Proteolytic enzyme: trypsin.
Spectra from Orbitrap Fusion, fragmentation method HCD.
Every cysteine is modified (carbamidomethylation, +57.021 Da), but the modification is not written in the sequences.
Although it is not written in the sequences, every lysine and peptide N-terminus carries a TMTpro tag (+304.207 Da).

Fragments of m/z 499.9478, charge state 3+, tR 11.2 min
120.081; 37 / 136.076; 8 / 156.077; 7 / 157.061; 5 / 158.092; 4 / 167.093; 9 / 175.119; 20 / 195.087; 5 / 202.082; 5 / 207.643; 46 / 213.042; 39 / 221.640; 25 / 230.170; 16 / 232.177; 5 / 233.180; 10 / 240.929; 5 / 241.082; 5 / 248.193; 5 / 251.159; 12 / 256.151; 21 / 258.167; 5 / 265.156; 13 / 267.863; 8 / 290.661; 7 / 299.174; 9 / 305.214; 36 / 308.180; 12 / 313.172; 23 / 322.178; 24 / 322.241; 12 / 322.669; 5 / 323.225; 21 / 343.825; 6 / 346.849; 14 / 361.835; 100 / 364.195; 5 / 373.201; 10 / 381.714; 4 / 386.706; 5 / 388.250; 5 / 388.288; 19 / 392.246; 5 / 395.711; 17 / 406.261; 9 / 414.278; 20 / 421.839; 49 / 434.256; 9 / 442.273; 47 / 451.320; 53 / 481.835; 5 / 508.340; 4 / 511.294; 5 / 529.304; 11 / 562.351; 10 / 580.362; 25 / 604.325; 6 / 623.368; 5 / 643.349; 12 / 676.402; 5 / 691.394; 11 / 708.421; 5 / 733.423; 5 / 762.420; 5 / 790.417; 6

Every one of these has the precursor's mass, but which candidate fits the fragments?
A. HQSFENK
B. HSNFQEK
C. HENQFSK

B; HSNFQEK. b and y ions matched to peaks: 3 for A, 11 for B and 3 for C.

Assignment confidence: almost certain
Fragment ions:
m/z 120.081: imm. F
m/z 221.640: b1++
m/z 256.151: b2-H2O++
m/z 265.156: b2++
m/z 305.214: intact tag
m/z 313.172: b3-H2O++
m/z 322.178: b3++
m/z 386.706: b4-H2O++
m/z 395.711: b4++
m/z 414.278: a1
m/z 442.273: b1
m/z 451.320: y1
m/z 511.294: b2-H2O
m/z 529.304: b2
m/z 562.351: y2-H2O
m/z 580.362: y2
m/z 643.349: b3
m/z 691.394: y3-NH3
m/z 708.421: y3
m/z 762.420: a4
m/z 790.417: b4